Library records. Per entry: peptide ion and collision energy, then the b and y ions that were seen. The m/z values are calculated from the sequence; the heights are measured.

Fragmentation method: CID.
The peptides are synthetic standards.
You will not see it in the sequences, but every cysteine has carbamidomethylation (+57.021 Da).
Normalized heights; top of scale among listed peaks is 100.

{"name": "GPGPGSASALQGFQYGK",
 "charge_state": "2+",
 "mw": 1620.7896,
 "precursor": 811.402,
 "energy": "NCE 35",
 "ions": [[309.156, 2.4, "b4"], [366.177, 9.1, "b5"], [367.198, 27.3, "y3"], [453.209, 5.1, "b6"], [495.256, 15.8, "y4"], [506.267, 18.5, "y9++"], [524.246, 7.9, "b7"], [585.301, 6.4, "y11++"], [611.278, 9.0, "b8"], [642.325, 8.1, "y5"], [657.328, 0.8, "y13++"], [682.315, 14.5, "b9"], [699.346, 85.8, "y6"], [705.854, 34.3, "y14++"], [734.365, 78.9, "y15++"], [782.891, 100.0, "y16++"], [795.400, 13.7, "b10"], [827.405, 20.9, "y7"], [923.458, 23.2, "b11"], [940.489, 46.4, "y8"], [980.480, 3.3, "b12"], [1011.526, 47.6, "y9"], [1098.558, 46.9, "y10"], [1127.548, 10.1, "b13"], [1169.595, 46.0, "y11"], [1255.607, 21.2, "b14"], [1256.627, 16.1, "y12"], [1313.648, 10.3, "y13"], [1410.701, 1.8, "y14"], [1418.670, 10.6, "b15"], [1467.723, 12.9, "y15"], [1475.691, 3.9, "b16"]]}

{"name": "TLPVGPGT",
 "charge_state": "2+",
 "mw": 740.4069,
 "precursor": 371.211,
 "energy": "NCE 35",
 "ions": [[120.066, 0.2, "y1"], [177.087, 0.2, "y2"], [215.139, 100.0, "b2"], [274.140, 1.3, "y3"], [312.192, 1.2, "b3"], [331.161, 9.0, "y4"], [411.260, 8.3, "b4"], [430.230, 0.4, "y5"], [468.282, 1.3, "b5"], [527.282, 30.6, "y6"], [565.334, 0.4, "b6"], [622.356, 1.1, "b7"], [640.366, 0.5, "y7"]]}

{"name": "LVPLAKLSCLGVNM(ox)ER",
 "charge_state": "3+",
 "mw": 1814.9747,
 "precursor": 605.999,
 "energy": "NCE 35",
 "ions": [[175.119, 0.1, "y1"], [213.160, 5.0, "b2"], [283.124, 0.2, "y4++"], [304.162, 0.2, "y2"], [310.213, 0.2, "b3"], [332.658, 0.3, "y5++"], [361.169, 0.9, "y6++"], [368.260, 0.1, "b7++"], [417.711, 0.2, "y7++"], [423.297, 0.3, "b4"], [451.197, 0.3, "y3"], [491.791, 0.7, "b9++"], [494.334, 0.5, "b5"], [497.726, 2.0, "y8++"], [541.242, 0.5, "y9++"], [548.333, 1.1, "b10++"], [565.240, 2.0, "y4"], [576.844, 1.6, "b11++"], [622.429, 0.2, "b6"], [626.378, 1.2, "b12++"], [664.308, 0.7, "y5"], [683.400, 0.6, "b13++"], [697.350, 1.5, "y12++"], [721.330, 0.9, "y6"], [753.892, 0.2, "y13++"], [756.917, 0.9, "b14++"], [802.418, 100.0, "y14++"], [821.439, 0.9, "b15++"], [822.545, 1.2, "b8"], [834.414, 0.3, "y7"], [851.953, 0.4, "y15++"], [982.575, 0.2, "b9"], [994.444, 0.1, "y8"], [1095.659, 0.4, "b10"], [1152.681, 0.1, "b11"]]}

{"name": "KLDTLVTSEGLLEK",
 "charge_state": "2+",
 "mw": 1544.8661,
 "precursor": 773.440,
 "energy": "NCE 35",
 "ions": [[242.186, 3.1, "b2"], [276.155, 7.5, "y2"], [357.213, 14.8, "b3"], [386.234, 0.2, "b7++"], [389.239, 10.0, "y3"], [458.261, 5.7, "b4"], [488.271, 1.0, "y9++"], [494.271, 0.5, "b9++"], [502.324, 3.8, "y4"], [559.345, 26.2, "y5"], [571.345, 20.5, "b5"], [579.324, 1.2, "b11++"], [635.866, 2.6, "b12++"], [670.413, 42.9, "b6"], [688.388, 11.3, "y6"], [700.388, 4.7, "b13++"], [709.393, 3.0, "y13++"], [775.420, 0.5, "y7"], [858.493, 10.3, "b8"], [876.467, 100.0, "y8"], [975.536, 99.8, "y9"], [987.536, 12.6, "b9"], [1044.557, 6.8, "b10"], [1088.620, 28.9, "y10"], [1157.641, 25.1, "b11"], [1189.667, 45.8, "y11"], [1270.725, 22.5, "b12"], [1304.694, 52.8, "y12"], [1399.768, 23.0, "b13"], [1417.778, 36.7, "y13"]]}

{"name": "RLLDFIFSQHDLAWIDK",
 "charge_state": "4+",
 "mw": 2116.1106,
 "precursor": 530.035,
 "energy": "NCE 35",
 "ions": [[262.140, 0.4, "y2"], [270.192, 0.4, "b2"], [281.155, 0.6, "y4++"], [316.674, 0.3, "y5++"], [323.190, 1.0, "b5++"], [333.175, 0.1, "y8+++"], [373.216, 0.3, "y6++"], [375.224, 1.2, "y3"], [379.732, 17.5, "b6++"], [383.277, 1.0, "b3"], [404.872, 0.9, "y10+++"], [419.896, 0.2, "b10+++"], [453.266, 4.0, "b7++"], [453.895, 29.2, "y11+++"], [458.238, 1.3, "b11+++"], [491.589, 4.2, "y12+++"], [496.782, 1.9, "b8++"], [498.303, 4.7, "b4"], [499.259, 2.0, "y8++"], [519.612, 4.3, "b13+++"], [540.612, 1.6, "y13+++"], [561.303, 2.2, "y4"], [563.288, 2.7, "y9++"], [581.639, 0.9, "b14+++"], [606.804, 16.8, "y10++"], [616.649, 0.8, "y15+++"], [619.333, 0.8, "b15+++"], [629.341, 0.8, "b10++"], [632.340, 1.7, "y5"], [645.372, 30.8, "b5"], [654.344, 0.7, "y16+++"], [657.676, 0.4, "b16+++"], [680.338, 100.0, "y11++"], [686.854, 1.4, "b11++"], [736.880, 5.6, "y12++"], [743.396, 2.4, "b12++"], [745.424, 1.6, "y6"], [758.456, 7.8, "b6"], [778.915, 2.2, "b13++"], [810.414, 0.3, "y13++"], [860.451, 0.2, "y7"], [905.524, 0.1, "b7"], [928.496, 0.1, "b15++"], [997.510, 0.1, "y8"], [1212.601, 0.1, "y10"]]}

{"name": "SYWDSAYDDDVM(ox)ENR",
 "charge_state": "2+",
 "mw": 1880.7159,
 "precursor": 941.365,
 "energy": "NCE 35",
 "ions": [[289.162, 3.6, "y2"], [418.204, 9.9, "y3"], [437.182, 5.9, "b3"], [505.198, 0.6, "y8++"], [552.209, 10.4, "b4"], [565.240, 28.5, "y4"], [622.248, 1.8, "y10++"], [639.241, 8.8, "b5"], [664.308, 14.0, "y5"], [665.764, 2.8, "y11++"], [710.278, 22.8, "b6"], [723.278, 4.2, "y12++"], [779.335, 18.3, "y6"], [816.318, 63.4, "y13++"], [873.341, 26.7, "b7"], [894.362, 28.0, "y7"], [988.368, 11.4, "b8"], [1009.389, 75.3, "y8"], [1103.395, 7.3, "b9"], [1172.452, 100.0, "y9"], [1218.422, 6.7, "b10"], [1243.490, 31.5, "y10"], [1317.491, 16.5, "b11"], [1330.522, 33.9, "y11"], [1445.549, 20.8, "y12"], [1464.526, 6.7, "b12"], [1593.569, 5.6, "b13"], [1631.628, 2.6, "y13"], [1707.612, 4.8, "b14"]]}

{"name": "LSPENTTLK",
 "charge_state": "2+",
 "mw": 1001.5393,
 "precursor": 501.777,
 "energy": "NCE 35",
 "ions": [[147.113, 0.1, "y1"], [201.123, 4.7, "b2"], [231.650, 0.1, "y4++"], [260.197, 0.1, "y2"], [298.176, 0.1, "b3"], [361.245, 0.1, "y3"], [401.719, 100.0, "y7++"], [427.219, 0.2, "b4"], [445.235, 1.8, "y8++"], [462.292, 0.1, "y4"], [541.262, 0.1, "b5"], [576.335, 0.5, "y5"], [642.309, 0.1, "b6"], [705.378, 0.4, "y6"], [743.357, 0.1, "b7"], [802.430, 17.5, "y7"], [856.441, 0.2, "b8"], [889.463, 0.4, "y8"]]}

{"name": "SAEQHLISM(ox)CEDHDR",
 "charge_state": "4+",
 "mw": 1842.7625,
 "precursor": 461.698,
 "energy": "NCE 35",
 "ions": [[143.073, 0.1, "y3+++"], [145.577, 0.1, "y2++"], [159.076, 5.8, "b2"], [175.119, 0.6, "y1"], [181.415, 0.1, "y4+++"], [214.106, 0.8, "y3++"], [224.430, 0.1, "y5+++"], [271.620, 0.5, "y4++"], [277.122, 0.4, "b5++"], [288.119, 1.1, "b3"], [290.146, 0.4, "y2"], [333.664, 0.6, "b6++"], [336.141, 0.2, "y5++"], [355.796, 0.9, "y8+++"], [416.156, 0.9, "y6++"], [416.178, 0.9, "b4"], [427.205, 0.7, "y3"], [433.722, 0.2, "b8++"], [476.871, 4.2, "y11+++"], [489.674, 0.6, "y7++"], [507.240, 0.3, "b9++"], [518.882, 0.1, "b13+++"], [542.232, 1.7, "y4"], [553.237, 1.6, "b5"], [557.224, 100.0, "b14+++"], [589.732, 9.3, "y9++"], [646.274, 3.1, "y10++"], [651.776, 0.2, "b11++"], [666.321, 0.9, "b6"], [671.274, 0.4, "y5"], [709.290, 0.2, "b12++"], [714.803, 2.2, "y11++"], [778.833, 0.1, "y12++"], [779.405, 0.3, "b7"], [831.305, 0.4, "y6"], [835.333, 0.1, "b14++"], [843.354, 0.1, "y13++"], [866.437, 0.1, "b8"], [978.340, 0.1, "y7"], [1013.472, 0.1, "b9"], [1065.372, 0.1, "y8"], [1178.457, 0.1, "y9"]]}

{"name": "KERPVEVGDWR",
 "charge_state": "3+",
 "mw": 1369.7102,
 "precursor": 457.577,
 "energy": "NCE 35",
 "ions": [[175.119, 0.8, "y1"], [181.103, 0.1, "y2++"], [207.627, 0.1, "b3++"], [238.616, 0.1, "y3++"], [256.153, 0.1, "b4++"], [258.145, 0.2, "b2"], [267.127, 0.3, "y4++"], [305.687, 0.6, "b5++"], [316.661, 1.9, "y5++"], [361.198, 100.0, "y2"], [370.208, 3.8, "b6++"], [381.182, 0.1, "y6++"], [414.246, 1.1, "b3"], [419.743, 6.5, "b7++"], [430.717, 2.2, "y7++"], [448.253, 1.7, "b8++"], [476.225, 1.3, "y3"], [479.243, 0.5, "y8++"], [505.767, 73.7, "b9++"], [511.299, 0.2, "b4"], [533.247, 8.7, "y4"], [557.294, 3.7, "y9++"], [598.807, 0.7, "b10++"], [610.367, 0.7, "b5"], [621.815, 12.8, "y10++"], [632.315, 4.4, "y5"], [739.410, 1.7, "b6"], [761.358, 0.9, "y6"], [838.478, 0.1, "b7"], [860.426, 0.1, "y7"], [895.500, 0.1, "b8"], [957.479, 0.2, "y8"], [1010.527, 0.1, "b9"]]}

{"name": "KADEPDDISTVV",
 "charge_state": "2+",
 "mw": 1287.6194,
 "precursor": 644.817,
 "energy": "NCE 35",
 "ions": [[200.139, 0.3, "b2"], [217.155, 5.1, "y2"], [315.166, 0.9, "b3"], [318.202, 0.5, "y3"], [386.161, 0.8, "b7++"], [405.234, 1.9, "y4"], [442.703, 1.8, "b8++"], [444.209, 7.3, "b4"], [486.219, 1.2, "b9++"], [518.318, 4.6, "y5"], [536.743, 29.3, "b10++"], [541.262, 3.9, "b5"], [586.278, 100.0, "b11++"], [633.345, 1.7, "y6"], [656.289, 0.4, "b6"], [748.372, 0.4, "y7"], [771.316, 3.9, "b7"], [845.425, 6.1, "y8"], [884.400, 5.8, "b8"], [971.432, 2.8, "b9"], [974.468, 1.5, "y9"], [1072.479, 21.1, "b10"], [1089.495, 0.7, "y10"], [1160.532, 0.1, "y11"], [1171.548, 1.9, "b11"]]}